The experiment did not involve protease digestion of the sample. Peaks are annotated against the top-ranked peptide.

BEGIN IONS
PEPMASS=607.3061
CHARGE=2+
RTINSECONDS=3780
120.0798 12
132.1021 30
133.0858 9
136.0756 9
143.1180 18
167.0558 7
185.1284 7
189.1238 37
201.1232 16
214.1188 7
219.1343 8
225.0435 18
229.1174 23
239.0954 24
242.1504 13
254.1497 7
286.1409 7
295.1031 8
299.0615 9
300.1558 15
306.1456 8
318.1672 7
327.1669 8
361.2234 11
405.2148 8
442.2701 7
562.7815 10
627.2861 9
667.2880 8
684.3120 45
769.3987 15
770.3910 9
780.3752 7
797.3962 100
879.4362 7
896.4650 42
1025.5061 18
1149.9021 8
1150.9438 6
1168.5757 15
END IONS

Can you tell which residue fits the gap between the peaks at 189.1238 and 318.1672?
The gap comes to 129.0434. The residue that fits is glutamate (E), residue mass 129.0426.

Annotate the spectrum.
{"y1+": 132.1021, "y2+": 189.1238, "y3+": 318.1672, "b5+": 627.2861, "b6+": 684.3120, "b7+": 797.3962, "b8+": 896.4650, "b9+": 1025.5061, "y3-H2O+": 300.1558, "b6-NH3+": 667.2880, "b7-NH3+": 780.3752, "b8-NH3+": 879.4362, "a7+": 769.3987, "int. VE-CO": 201.1232, "int. VE": 229.1174, "int. VEG": 286.1409, "imm. F": 120.0798}

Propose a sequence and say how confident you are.
IHDNFGIVEGL (99%)

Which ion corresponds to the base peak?
Peak at m/z 797.3962, assigned b7+: the first 7 residues (IHDNFGI), charge 1+.

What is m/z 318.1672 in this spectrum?
For m/z 318.1672, the assignment is y3+: the last 3 residues (EGL), charge 1+.